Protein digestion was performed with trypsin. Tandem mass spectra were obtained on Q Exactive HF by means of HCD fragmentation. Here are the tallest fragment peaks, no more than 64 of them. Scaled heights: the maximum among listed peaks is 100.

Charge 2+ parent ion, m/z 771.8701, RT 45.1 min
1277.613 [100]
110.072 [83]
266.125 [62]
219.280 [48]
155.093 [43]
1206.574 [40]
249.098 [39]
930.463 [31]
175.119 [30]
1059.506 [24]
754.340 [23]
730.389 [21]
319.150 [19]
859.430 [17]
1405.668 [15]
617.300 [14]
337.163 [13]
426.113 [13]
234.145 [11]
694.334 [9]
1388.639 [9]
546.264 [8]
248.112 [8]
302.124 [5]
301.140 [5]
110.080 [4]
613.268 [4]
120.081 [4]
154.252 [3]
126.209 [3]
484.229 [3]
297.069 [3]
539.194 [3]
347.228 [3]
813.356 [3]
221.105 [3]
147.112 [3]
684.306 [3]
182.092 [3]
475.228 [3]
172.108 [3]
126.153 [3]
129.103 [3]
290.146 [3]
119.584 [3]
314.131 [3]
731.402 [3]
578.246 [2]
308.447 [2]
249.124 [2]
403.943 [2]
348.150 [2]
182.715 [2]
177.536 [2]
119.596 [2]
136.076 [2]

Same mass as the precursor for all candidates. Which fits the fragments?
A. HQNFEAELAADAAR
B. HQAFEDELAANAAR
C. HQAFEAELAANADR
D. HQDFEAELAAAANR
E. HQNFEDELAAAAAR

HQAFEAELAANADR, listed as C. b and y ion matches: 4 for A, 10 for B, 18 for C, 4 for D and 5 for E.

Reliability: 99%
Fragment ions: 1277.613 [y12]; 110.072 [imm(H)]; 266.125 [b2]; 1206.574 [y11]; 249.098 [b2-NH3]; 930.463 [y9]; 175.119 [y1]; 1059.506 [y10]; 730.389 [y7]; 319.150 [b3-H2O]; 859.430 [y8]; 1405.668 [y13]; 617.300 [y6]; 337.163 [b3]; 694.334 [y13-H2O++]; 1388.639 [y13-NH3]; 546.264 [y5]; 248.112 [b2-H2O]; 613.268 [b5]; 120.081 [imm(F)]; 484.229 [b4]; 813.356 [b7]; 684.306 [b6]; 475.228 [y4]; 290.146 [y2]